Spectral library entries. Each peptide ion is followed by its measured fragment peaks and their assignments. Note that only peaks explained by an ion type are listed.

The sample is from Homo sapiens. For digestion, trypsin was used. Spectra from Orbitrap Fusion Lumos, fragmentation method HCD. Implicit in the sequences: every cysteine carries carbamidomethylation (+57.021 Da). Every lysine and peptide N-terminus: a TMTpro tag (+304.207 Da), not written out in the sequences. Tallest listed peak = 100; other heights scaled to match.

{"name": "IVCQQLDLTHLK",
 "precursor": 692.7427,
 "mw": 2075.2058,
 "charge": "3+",
 "msms": [[110.071, 39, "immonium H"], [223.155, 5, "internal HL-CO"], [239.113, 13, "internal TH"], [251.150, 7, "internal HL"], [257.124, 5, "internal QQ"], [289.096, 13, "internal CQ"], [305.214, 18, "cleaved tag"], [351.235, 34, "y3^2"], [357.176, 5, "internal QLD"], [390.303, 13, "a1"], [401.759, 7, "y4^2"], [417.155, 7, "internal CQQ"], [418.299, 53, "b1"], [451.320, 100, "y1"], [458.302, 6, "y5^2"], [517.367, 62, "b2"], [564.404, 88, "y2"], [677.398, 32, "b3"], [687.072, 11, "parent-NH3^3"], [701.463, 44, "y3"], [747.907, 5, "b10-H2O^2"], [802.511, 25, "y4"], [805.456, 25, "b4"], [915.595, 8, "y5"], [933.515, 26, "b5"], [1030.622, 20, "y6"], [1046.598, 8, "b6"], [1143.705, 8, "y7"], [1161.626, 38, "b7"], [1274.712, 10, "b8"], [1275.713, 11, "b8 13C"], [1357.744, 10, "b9-H2O"], [1375.758, 13, "b9"], [1376.762, 15, "b9 13C"]]}
Posterior probability: 0.99

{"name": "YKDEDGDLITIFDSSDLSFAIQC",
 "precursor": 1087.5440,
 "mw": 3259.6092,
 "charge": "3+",
 "msms": [[120.081, 29, "immonium F"], [179.048, 18, "y1"], [289.096, 83, "y2-H2O"], [290.080, 51, "y2-NH3"], [306.145, 8, "internal SFA"], [307.107, 32, "y2"], [350.133, 9, "internal FDS"], [420.191, 14, "y3"], [508.307, 16, "b3^2"], [630.342, 26, "b5^2"], [716.366, 80, "b7^2"], [772.908, 96, "b8^2"], [829.450, 100, "b9^2"], [870.968, 84, "b10-H2O^2"], [879.974, 73, "b10^2"], [927.510, 50, "b11-H2O^2"], [936.517, 46, "b11^2"], [1010.050, 20, "b12^2"], [1067.563, 36, "b13^2"], [1212.107, 48, "b16^2"], [1259.678, 13, "b5"], [1431.721, 14, "b7"], [1544.812, 9, "b8"], [1657.896, 32, "b9"]]}
Posterior probability: 0.99

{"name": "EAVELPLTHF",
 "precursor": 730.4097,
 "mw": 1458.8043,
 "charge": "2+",
 "msms": [[110.071, 69, "immonium H"], [183.149, 9, "internal LP-CO"], [211.119, 8, "internal TH-CO"], [211.144, 9, "internal LP"], [221.103, 3, "internal TH-H2O"], [239.114, 27, "internal TH"], [285.134, 14, "y2-H2O"], [294.181, 11, "internal PLT-H2O"], [303.145, 73, "y2"], [305.214, 4, "cleaved tag"], [312.192, 11, "internal PLT"], [386.182, 4, "y3-H2O"], [404.193, 20, "y3"], [434.257, 16, "b1"], [449.250, 4, "internal PLTH"], [505.295, 20, "b2"], [576.368, 5, "a3"], [596.318, 3, "y5-H2O"], [604.363, 28, "b3"], [614.329, 19, "y5"], [705.410, 6, "a4"], [733.405, 88, "b4"], [818.494, 7, "a5"], [846.488, 100, "b5"], [943.542, 6, "b6"], [944.544, 7, "b6 13C"], [1056.624, 11, "b7"], [1139.660, 5, "b8-H2O"], [1157.670, 4, "b8"]]}
Posterior probability: 0.99

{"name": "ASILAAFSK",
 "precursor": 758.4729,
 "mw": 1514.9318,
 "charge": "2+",
 "msms": [[120.081, 8, "immonium F"], [305.214, 29, "cleaved tag"], [348.256, 16, "a1"], [376.251, 48, "b1"], [435.288, 10, "a2"], [445.271, 7, "b2-H2O"], [451.319, 55, "y1"], [463.283, 58, "b2"], [538.352, 67, "y2"], [548.373, 18, "a3"], [558.355, 11, "b3-H2O"], [576.367, 68, "b3"], [685.419, 58, "y3"], [689.451, 100, "b4"], [749.465, 8, "parent-H2O^2"], [756.457, 69, "y4"], [760.488, 88, "b5"], [827.493, 65, "y5"], [831.525, 77, "b6"], [940.577, 58, "y6"], [978.593, 50, "b7"], [1053.661, 15, "y7"], [1065.625, 21, "b8"], [1140.694, 25, "y8"]]}
Posterior probability: 0.99

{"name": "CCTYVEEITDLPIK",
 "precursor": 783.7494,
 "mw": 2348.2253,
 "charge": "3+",
 "msms": [[136.076, 14, "immonium Y"], [183.149, 8, "internal LP-CO"], [197.128, 4, "internal IT-H2O"], [201.123, 3, "internal VE-CO"], [211.144, 3, "internal LP"], [215.139, 4, "internal IT"], [217.082, 2, "internal TD"], [229.118, 9, "internal VE"], [241.082, 4, "internal EE-H2O"], [259.092, 13, "internal EE"], [305.214, 5, "cleaved tag"], [312.155, 2, "internal ITD-H2O"], [326.171, 4, "internal DLP"], [330.166, 4, "internal ITD"], [331.232, 13, "y3^2"], [358.161, 6, "internal VEE"], [392.181, 2, "internal YVE"], [451.320, 49, "y1"], [465.246, 3, "b1"], [564.404, 17, "y2"], [625.276, 5, "b2"], [661.457, 100, "y3"], [708.313, 7, "b3-H2O"], [726.324, 18, "b3"], [774.541, 8, "y4"], [861.392, 4, "a4"], [871.377, 3, "b4-H2O"], [889.387, 53, "b4"], [889.568, 6, "y5"], [960.461, 4, "a5"], [988.456, 38, "b5"], [990.615, 7, "y6"], [1117.498, 24, "b6"], [1218.547, 2, "a7"], [1246.541, 36, "b7"], [1359.626, 4, "b8"], [1575.700, 8, "b10"]]}
Posterior probability: 0.99

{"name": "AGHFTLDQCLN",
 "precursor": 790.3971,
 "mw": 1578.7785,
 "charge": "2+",
 "msms": [[376.252, 13, "b1"], [400.723, 38, "b5-H2O^2"], [406.175, 9, "y3"], [409.727, 38, "b5^2"], [457.265, 10, "b6-H2O^2"], [466.269, 19, "b6^2"], [523.783, 100, "b7^2"], [570.331, 36, "b3"], [587.813, 36, "b8^2"], [659.313, 10, "b9-NH3^2"], [717.401, 22, "b4"], [800.437, 10, "b5-H2O"], [818.447, 19, "b5"], [1046.558, 22, "b7"]]}
Posterior probability: 0.99